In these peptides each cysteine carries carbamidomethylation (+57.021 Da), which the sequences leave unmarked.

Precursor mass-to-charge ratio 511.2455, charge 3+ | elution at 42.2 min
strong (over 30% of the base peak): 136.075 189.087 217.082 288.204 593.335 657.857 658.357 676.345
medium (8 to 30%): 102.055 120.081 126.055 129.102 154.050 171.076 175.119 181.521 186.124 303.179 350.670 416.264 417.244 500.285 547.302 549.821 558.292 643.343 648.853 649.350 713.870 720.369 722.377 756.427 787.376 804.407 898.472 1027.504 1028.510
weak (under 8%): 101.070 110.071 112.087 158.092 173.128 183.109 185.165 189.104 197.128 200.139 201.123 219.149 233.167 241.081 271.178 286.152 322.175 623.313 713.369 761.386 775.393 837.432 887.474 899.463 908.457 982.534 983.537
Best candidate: GKEYSYQEMLQR (99%)
Elemental formula: C66H102N18O22S; Calculated monoisotopic mass: 1530.7137 Da; Explained intensity: 20%; Cleavages seen: 7 of 11; Source protein: Eukaryotic initiation factor-2 beta, putative (TGME49_235540, A0A125YH36); Residues: 70-81; Measured neutral mass: 1530.715 Da
Marked peaks:
mz,ion
101.070,Q immonium
102.055,E immonium
112.087,R-NH3 immonium
136.075,Y immonium
158.092,y1-NH3+
175.119,y1+
186.124,b2+
286.152,y2-NH3+
303.179,y2+
416.264,y3+
547.302,y4+
676.345,y5+
787.376,y6-NH3+
804.407,y6+

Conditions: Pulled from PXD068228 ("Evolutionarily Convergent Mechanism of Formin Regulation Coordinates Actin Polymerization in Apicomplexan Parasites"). Organism(s): Toxoplasma gondii ME49. The sample: strain: ME49; extract: in-gel tryptic digest. Protease used: trypsin. MS/MS acquired on Orbitrap Eclipse.